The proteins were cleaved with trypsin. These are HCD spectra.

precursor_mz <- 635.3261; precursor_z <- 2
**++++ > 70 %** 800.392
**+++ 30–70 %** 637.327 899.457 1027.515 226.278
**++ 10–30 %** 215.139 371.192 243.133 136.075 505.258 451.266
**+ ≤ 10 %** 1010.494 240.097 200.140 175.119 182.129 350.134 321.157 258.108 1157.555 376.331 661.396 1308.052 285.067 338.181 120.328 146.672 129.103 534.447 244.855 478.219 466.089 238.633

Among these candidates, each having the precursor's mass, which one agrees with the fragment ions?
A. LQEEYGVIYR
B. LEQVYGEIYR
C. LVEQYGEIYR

B, namely LEQVYGEIYR.

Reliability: 99%
Identified fragments: {"800.392": "y6", "637.327": "y5", "899.457": "y7", "1027.515": "y8", "215.139": "a2", "371.192": "b3", "243.133": "b2", "136.075": "Y immonium", "505.258": "y8-H2O++", "451.266": "y3", "1010.494": "y8-NH3", "240.097": "int(EQ-H2O)", "175.119": "y1", "350.134": "int(YGE)", "321.157": "y2-NH3", "258.108": "int(EQ)", "338.181": "y2"}